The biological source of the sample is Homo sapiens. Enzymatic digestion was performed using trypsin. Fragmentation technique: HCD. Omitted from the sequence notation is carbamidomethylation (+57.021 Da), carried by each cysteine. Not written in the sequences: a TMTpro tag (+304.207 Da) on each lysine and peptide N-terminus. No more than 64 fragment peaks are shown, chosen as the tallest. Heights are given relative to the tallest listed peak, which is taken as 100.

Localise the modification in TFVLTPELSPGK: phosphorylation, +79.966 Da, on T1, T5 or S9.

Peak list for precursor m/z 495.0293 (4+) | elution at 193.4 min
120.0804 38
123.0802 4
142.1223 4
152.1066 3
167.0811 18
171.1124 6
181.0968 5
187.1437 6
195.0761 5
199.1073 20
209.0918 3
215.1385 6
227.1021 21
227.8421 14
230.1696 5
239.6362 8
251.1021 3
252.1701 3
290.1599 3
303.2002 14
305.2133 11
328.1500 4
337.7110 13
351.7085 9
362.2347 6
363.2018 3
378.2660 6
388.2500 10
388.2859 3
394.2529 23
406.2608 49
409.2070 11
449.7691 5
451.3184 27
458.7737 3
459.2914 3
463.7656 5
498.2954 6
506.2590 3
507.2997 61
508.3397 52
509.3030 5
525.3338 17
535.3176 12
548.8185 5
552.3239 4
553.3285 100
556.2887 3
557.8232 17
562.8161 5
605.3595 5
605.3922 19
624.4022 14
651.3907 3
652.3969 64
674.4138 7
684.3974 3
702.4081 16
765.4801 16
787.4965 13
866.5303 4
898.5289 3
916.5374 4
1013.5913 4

The site turns out to be S9: TFVLTPELS(ph)PGK. Ion(s) y7^2+ at 556.2887 and b5 at 866.5303: match for S9, no match for T5. It is S9, and not T1, that fits b1 at 406.2608, b2 at 553.3285 and b3 at 652.3969.

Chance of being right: 0.99
Matched peaks: 120.08 imm(F) | 171.11 int TP-CO | 181.10 int TP-H2O | 187.14 int LT-CO | 199.11 int TP | 209.09 int PE-H2O | 215.14 int LT | 227.10 int PE | 303.20 y3^2+ | 305.21 whole tag | 328.15 int TPE | 337.71 y4-H3PO4^2+ | 378.27 a1 | 394.25 y5-H3PO4^2+ | 406.26 b1 | 451.32 y1 | 458.77 y6-H3PO4^2+ | 507.30 y7-H3PO4^2+ | 508.34 y2 | 525.33 a2 | 535.32 b2-H2O | 553.33 b2 | 556.29 y7^2+ | 557.82 y8-H3PO4^2+ | 605.39 y3 | 624.40 a3 | 652.40 b3 | 674.41 y4-H3PO4 | 765.48 b4 | 787.50 y5-H3PO4 | 866.53 b5 | 916.54 y6-H3PO4 | 1013.59 y7-H3PO4